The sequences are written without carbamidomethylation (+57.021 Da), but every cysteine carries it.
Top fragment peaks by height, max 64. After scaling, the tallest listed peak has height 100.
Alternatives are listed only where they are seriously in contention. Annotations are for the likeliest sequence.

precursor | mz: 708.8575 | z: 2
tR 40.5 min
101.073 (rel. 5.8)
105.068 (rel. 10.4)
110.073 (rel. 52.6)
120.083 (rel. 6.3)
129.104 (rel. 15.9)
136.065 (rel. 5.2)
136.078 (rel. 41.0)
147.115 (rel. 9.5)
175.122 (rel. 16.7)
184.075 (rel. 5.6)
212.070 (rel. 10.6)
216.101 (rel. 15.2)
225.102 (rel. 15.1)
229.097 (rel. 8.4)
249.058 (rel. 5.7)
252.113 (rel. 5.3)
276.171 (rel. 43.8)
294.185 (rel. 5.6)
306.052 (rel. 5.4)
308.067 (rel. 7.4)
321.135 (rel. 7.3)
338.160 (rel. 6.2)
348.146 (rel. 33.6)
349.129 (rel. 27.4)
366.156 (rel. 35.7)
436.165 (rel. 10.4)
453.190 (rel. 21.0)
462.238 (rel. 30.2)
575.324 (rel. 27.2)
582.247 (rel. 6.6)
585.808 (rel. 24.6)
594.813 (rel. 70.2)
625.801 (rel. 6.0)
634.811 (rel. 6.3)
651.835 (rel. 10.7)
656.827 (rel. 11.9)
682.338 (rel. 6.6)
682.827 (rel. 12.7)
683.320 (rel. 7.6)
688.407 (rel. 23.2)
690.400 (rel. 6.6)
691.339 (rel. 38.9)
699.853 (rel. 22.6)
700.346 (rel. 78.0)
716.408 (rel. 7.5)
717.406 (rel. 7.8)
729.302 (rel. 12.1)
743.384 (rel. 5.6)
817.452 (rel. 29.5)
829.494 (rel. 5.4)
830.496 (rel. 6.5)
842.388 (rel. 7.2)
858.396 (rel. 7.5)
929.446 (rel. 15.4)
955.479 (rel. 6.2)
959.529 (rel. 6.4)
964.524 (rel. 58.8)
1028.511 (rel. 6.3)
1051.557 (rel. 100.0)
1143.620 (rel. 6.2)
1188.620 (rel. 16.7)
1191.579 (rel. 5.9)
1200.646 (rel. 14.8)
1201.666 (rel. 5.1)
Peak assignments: 175.122 = y1 | 276.171 = y2 | 462.238 = y4 | 575.324 = y5 | 688.407 = y6 | 817.452 = y7 | 964.524 = y8 | 1051.557 = y9 | 1188.620 = y10 | 594.813 = y10++ | 651.835 = y11++ | 229.097 = b2 | 366.156 = b3 | 453.190 = b4 | 729.302 = b6 | 842.388 = b7 | 955.479 = b8 | 585.808 = y10-H2O++ | 212.070 = b2-NH3 | 348.146 = b3-H2O | 349.129 = b3-NH3 | 436.165 = b4-NH3 | 582.247 = b5-H2O | 338.160 = a3 | 699.853 = precursor-H2O++ | 700.346 = precursor-NH3++ | 225.102 = HS internal | 252.113 = NH internal | 110.073 = imm(H) | 120.083 = imm(F)
Top hit: NNHSFEIIGETR
Probability correct: 99%
Runners-up: none close
Modifications: none
Molecular formula: C60H93N19O21
Monoisotopic mass: 1415.6793 Da
Mass error: +14.9 ppm
Bond coverage: 10 of 11
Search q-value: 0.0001
Source protein: tRNA N6-adenosine threonylcarbamoyltransferase (tsaD, A0A1D2LWQ3)
Protein positions: 150-161
Protein's organism: Brochothrix thermosphacta
Order taken from the database: G9-E10

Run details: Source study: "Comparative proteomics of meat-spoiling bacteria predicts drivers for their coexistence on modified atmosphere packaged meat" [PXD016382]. Sample details: material: bacterial cells; medium: meat simulation medium; time: exponential growth phase. Peptides were generated by digestion with trypsin. The peptide ions were fragmented by HCD; the mass spectrometer was Q Exactive HF-X.